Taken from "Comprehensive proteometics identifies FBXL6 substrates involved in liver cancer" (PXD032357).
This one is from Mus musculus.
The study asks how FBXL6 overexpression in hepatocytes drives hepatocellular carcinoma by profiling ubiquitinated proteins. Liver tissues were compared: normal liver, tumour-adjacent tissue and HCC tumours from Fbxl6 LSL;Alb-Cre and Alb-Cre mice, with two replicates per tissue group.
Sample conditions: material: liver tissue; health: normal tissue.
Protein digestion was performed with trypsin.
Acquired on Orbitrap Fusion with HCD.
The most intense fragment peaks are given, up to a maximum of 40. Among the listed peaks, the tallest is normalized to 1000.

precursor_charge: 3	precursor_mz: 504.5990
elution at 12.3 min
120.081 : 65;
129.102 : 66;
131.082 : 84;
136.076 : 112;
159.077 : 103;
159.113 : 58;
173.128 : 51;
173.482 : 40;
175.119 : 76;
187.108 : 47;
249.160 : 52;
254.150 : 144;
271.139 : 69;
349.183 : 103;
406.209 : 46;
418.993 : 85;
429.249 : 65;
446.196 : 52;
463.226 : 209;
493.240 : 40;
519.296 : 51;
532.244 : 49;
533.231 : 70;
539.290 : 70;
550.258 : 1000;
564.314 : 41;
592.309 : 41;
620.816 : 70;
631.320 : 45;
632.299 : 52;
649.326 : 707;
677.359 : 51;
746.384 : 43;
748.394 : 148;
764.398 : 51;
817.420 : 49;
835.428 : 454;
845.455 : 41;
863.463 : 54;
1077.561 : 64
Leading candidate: ASLYK[GG]SVVSNSSR
Match confidence: 0.99
Other candidates: nothing close
Mods: a diglycine remnant of ubiquitin on K5 | Chemical formula: C63H106N20O23 | Precursor error: +0.8 ppm | Matched intensity: 90% | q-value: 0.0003 | Protein match: Flavin-containing monooxygenase 1 (Fmo1, P50285) | Position in protein: 52-64 | Species: Mus musculus | Neutral mass: 1510.775 Da | Order taken from the database: A1-S2
Assigned peaks: {"a2": 131.082, "Imm-Y": 136.076, "b2": 159.077, "int. SV-28": 159.113, "y1": 175.119, "int. SV": 187.108, "b3-18": 254.150, "y3": 349.183, "int. YK[GG]": 406.209, "int. K[GG]SV": 429.249, "y4-17": 446.196, "y4": 463.226, "int. YK[GG]S": 493.240, "int. LYK[GG]": 519.296, "y5-18": 532.244, "y5-17": 533.231, "y9^2": 539.290, "y5": 550.258, "int. YK[GG]SV": 592.309, "y10^2": 620.816, "y6-18": 631.320, "y6-17": 632.299, "y6": 649.326, "b5": 677.359, "b6-18": 746.384, "y7": 748.394, "b6": 764.398, "y8-18": 817.420, "y8": 835.428, "b7-18": 845.455, "b7": 863.463, "y9": 1077.561}